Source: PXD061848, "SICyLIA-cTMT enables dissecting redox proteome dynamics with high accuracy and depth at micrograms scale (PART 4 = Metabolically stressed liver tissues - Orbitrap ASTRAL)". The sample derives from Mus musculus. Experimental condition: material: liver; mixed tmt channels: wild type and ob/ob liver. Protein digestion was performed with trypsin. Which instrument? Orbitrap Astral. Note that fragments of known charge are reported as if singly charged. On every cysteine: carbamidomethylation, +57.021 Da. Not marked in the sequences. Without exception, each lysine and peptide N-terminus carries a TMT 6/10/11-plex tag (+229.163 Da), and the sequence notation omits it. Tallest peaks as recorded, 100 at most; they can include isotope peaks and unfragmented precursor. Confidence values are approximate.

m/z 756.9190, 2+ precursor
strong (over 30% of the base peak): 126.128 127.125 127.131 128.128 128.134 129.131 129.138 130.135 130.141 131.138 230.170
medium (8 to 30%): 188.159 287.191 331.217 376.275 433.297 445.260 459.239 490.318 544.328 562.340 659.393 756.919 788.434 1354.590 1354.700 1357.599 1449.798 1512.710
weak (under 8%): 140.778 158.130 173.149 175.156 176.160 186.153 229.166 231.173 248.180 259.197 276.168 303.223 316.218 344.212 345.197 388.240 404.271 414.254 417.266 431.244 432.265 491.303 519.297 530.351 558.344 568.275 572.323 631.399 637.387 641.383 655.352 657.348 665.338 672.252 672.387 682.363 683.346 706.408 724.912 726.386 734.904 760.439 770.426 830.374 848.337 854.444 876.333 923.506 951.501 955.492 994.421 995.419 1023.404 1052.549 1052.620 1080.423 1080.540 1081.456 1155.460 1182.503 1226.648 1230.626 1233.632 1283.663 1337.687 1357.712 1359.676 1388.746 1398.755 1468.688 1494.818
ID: GGTLTQ(+0.98)YEGK (almost certain, 98%)
Chemical formula: C61[13C]8H111N13[15N]2O22
Calculated mass: 1511.8237 Da
Precursor mass error: -0.2 ppm
Share of listed intensity explained: 76%
Backbone bonds with an ion: 9 of 9
Source protein: UTP--glucose-1-phosphate uridylyltransferase (Ugp2, Q91ZJ5)
Observed mass: 1511.823 Da
Residues the ladder does not order: none
Peak identities: 126.128 [tag reporter] | 127.125 [tag reporter] | 127.131 [tag reporter] | 128.128 [tag reporter] | 128.134 [tag reporter] | 129.131 [tag reporter] | 129.138 [tag reporter] | 130.135 [tag reporter] | 130.141 [tag reporter] | 131.138 [tag reporter] | 230.170 [cleaved tag] | 231.173 [cleaved tag isotope] | 259.197 [a1] | 287.191 [b1] | 316.218 [a2] | 344.212 [b2] | 376.275 [y1] | 417.266 [a3] | 433.297 [y2] | 445.260 [b3] | 530.351 [a4] | 544.328 [y3-H2O] | 558.344 [b4] | 562.340 [y3] | 631.399 [a5] | 641.383 [b5-H2O] | 659.393 [b5] | 756.919 [precursor 2+] | 760.439 [a6] | 770.426 [b6-H2O] | 788.434 [b6] | 854.444 [y5] | 923.506 [a7] | 951.501 [b7] | 955.492 [y6] | 1052.549 [a8] | 1080.540 [b8] | 1226.648 [y9]